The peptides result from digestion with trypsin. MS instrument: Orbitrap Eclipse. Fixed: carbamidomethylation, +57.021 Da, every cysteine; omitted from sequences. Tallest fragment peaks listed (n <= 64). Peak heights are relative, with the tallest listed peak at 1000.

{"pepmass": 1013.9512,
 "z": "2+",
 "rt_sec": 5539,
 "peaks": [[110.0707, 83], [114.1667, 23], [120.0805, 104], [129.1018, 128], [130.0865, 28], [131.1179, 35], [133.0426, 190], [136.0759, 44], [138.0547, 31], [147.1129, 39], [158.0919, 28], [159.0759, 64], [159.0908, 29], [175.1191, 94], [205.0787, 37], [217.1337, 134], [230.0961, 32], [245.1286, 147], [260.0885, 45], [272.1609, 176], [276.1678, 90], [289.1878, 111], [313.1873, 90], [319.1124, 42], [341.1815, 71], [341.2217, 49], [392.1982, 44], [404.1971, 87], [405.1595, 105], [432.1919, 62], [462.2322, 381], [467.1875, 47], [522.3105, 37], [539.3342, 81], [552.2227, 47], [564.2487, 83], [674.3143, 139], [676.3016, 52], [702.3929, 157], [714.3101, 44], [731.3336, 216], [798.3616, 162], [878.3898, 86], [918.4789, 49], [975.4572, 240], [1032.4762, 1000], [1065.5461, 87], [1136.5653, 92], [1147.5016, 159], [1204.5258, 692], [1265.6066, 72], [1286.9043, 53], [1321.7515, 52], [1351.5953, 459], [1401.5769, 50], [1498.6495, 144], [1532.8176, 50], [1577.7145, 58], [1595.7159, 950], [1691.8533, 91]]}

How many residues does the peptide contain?
19 residues long.

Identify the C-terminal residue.
Arginine, R.

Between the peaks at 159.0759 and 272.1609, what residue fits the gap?
Gap 113.0850: leucine or isoleucine (L/I), residue mass 113.0841.

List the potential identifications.
TGLCPFFGDGPFGPDGETR
Est. probability: 99%
Next best: -

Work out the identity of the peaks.
- 120.0805: immonium F
- 133.0426: immonium C(cam)
- 158.0919: y1-NH3
- 159.0759: b2
- 175.1191: y1
- 217.1337: internal-PF-CO
- 245.1286: internal-PF
- 272.1609: b3
- 276.1678: y2
- 392.1982: internal-PFF
- 404.1971: a4
- 405.1595: internal-CPF
- 432.1919: b4
- 462.2322: y4
- 564.2487: internal-PFFGD
- 674.3143: y6
- 714.3101: y7-NH3
- 731.3336: y7
- 798.3616: y15++
- 975.4572: y9
- 1032.4762: y10
- 1147.5016: y11
- 1204.5258: y12
- 1351.5953: y13
- 1498.6495: y14
- 1577.7145: y15-H2O
- 1595.7159: y15

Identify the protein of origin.
histone acetyltransferase (GCN5B, S8F3V2), residues 416 to 434.